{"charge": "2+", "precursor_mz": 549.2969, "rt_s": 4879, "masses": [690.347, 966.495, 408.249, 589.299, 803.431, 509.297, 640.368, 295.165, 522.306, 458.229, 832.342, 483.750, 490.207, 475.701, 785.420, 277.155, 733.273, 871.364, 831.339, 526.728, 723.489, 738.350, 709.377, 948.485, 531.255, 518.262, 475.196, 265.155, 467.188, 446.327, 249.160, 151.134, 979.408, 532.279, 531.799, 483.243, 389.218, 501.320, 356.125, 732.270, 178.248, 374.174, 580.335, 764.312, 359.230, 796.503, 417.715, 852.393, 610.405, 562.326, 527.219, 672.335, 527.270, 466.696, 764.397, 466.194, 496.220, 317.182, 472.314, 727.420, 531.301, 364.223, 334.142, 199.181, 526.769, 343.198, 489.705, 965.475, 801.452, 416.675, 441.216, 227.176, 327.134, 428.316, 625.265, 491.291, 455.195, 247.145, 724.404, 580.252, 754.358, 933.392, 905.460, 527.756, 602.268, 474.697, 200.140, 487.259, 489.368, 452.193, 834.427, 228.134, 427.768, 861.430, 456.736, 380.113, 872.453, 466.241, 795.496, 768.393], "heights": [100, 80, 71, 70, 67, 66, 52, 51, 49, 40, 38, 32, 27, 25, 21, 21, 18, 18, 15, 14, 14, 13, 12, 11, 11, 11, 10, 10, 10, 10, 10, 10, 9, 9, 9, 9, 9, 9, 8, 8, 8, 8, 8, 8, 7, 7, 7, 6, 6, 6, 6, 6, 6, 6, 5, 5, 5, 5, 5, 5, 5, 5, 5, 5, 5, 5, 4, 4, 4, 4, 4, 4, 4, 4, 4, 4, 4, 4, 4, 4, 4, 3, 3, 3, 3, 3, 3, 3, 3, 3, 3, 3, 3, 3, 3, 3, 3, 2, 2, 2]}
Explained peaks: y2 +YL = 295.165, y3 +L = 408.249, y4 +T = 509.297, y5 +A = 580.335, y6 +E = 709.377, b3 +FLQ = 389.218, b4 +E = 518.262, b5 +A = 589.299, b6 +T = 690.347, b7 +L = 803.431, b8 +Y = 966.495, y2-18 = 277.155, y4-18 = 491.291, y5-18 = 562.326, b6-18 = 672.335, b7-18 = 785.420, b8-18 = 948.485
Proposed sequence: FLQEATLYL (confidence 99%)
Modified residues: none; Molecular formula: C53H80N10O15; Theoretical neutral mass: 1096.5805 Da; Source protein: Ubiquitin carboxyl-terminal hydrolase 24 (USP24, Q9UPU5); Measured neutral mass: 1096.579 Da; Order taken from the database: F1-Q3

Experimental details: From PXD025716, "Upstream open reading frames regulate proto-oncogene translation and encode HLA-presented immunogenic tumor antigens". Material from Homo sapiens was analysed. Recorded for this sample: material: CD34-enriched hematopoietic progenitor cells from mobilized blood; clinical group: benign (no hematological malignancy); extract: HLA class I peptides (W6/32 immunoaffinity); method: nano-LC-MS/MS, Orbitrap Fusion Lumos, CID, positive. The peptides were measured without protease digestion. Ion dissociation was performed by CID.